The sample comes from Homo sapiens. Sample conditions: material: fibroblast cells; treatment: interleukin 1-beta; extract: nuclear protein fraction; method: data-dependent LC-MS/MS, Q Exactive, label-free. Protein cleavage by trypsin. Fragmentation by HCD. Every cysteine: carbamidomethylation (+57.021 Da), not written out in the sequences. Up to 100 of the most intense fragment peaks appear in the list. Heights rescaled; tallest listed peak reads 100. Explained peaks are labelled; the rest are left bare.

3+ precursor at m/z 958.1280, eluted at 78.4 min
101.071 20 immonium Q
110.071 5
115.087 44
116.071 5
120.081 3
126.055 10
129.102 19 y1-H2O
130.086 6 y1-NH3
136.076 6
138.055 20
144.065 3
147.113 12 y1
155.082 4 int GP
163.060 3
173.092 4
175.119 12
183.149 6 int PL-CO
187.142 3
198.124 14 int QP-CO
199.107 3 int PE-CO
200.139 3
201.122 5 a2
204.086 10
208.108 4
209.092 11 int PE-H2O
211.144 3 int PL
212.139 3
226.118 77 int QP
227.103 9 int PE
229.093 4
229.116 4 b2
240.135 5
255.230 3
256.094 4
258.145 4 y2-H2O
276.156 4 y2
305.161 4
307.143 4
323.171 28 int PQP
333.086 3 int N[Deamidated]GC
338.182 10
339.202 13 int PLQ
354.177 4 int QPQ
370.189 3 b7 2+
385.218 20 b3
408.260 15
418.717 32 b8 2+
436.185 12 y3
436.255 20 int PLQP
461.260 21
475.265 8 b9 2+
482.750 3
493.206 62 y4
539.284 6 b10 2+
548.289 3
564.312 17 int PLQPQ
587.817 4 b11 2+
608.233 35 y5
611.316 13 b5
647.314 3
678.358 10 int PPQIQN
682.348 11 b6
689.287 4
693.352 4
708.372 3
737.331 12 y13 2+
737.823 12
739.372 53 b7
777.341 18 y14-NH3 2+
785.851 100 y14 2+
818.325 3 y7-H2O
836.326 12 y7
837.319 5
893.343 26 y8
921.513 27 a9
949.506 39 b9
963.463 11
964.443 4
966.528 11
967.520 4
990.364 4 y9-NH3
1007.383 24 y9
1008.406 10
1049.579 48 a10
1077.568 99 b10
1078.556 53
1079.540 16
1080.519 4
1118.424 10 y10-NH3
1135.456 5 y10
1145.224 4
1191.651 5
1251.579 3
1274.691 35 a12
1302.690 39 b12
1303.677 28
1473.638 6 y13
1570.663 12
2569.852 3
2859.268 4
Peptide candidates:
1) VERPEAGPLQPQPPQIQNGPMN[Deamidated]GCEK | 0.99
Modifications: deamidation on N22
Monoisotopic mass: 2871.3644 Da
Precursor error: -0.8 ppm
Intensity explained: 72%
Backbone bonds with an ion: 20 of 25
Order taken from the database: V1-E2, P4-E5, P14-I16, P20-M21